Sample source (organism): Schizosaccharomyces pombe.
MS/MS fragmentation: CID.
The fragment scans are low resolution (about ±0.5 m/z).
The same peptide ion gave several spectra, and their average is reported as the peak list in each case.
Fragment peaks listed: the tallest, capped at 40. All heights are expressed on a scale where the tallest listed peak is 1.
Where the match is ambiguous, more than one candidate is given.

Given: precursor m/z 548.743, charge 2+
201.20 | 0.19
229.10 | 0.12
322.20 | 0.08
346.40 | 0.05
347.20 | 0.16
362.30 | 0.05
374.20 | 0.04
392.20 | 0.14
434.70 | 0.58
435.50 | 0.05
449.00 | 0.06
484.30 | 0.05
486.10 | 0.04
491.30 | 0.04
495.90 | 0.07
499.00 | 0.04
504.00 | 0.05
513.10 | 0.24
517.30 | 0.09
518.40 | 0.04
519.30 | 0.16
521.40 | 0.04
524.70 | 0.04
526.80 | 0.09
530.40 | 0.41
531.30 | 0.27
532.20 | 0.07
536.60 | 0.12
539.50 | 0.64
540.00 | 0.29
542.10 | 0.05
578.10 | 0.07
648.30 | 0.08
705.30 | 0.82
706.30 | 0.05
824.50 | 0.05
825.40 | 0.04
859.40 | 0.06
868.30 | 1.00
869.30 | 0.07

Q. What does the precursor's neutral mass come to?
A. 1095.471 Da, found by subtracting 1.00728 from the m/z and multiplying the difference by 2.

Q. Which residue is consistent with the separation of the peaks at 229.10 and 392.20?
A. Delta = 163.10; match: tyrosine (Y) (residue mass 163.06).

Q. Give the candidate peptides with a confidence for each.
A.
1. DLYGEENEK [0.99]

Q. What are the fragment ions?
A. 868.30 y7, 705.30 y6, 539.50 precursor-H2O++, 434.70 y7++, 201.20 a2, 519.30 y4, 392.20 b3, 229.10 b2, 648.30 y5, 578.10 b5, 869.30 y7 M+1, 706.30 y6 M+1, 491.30 y8++, 374.20 b3-H2O

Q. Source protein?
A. Uncharacterized RNA-binding protein C660.15 (SPBC660.15, O94432), residues 14 to 22.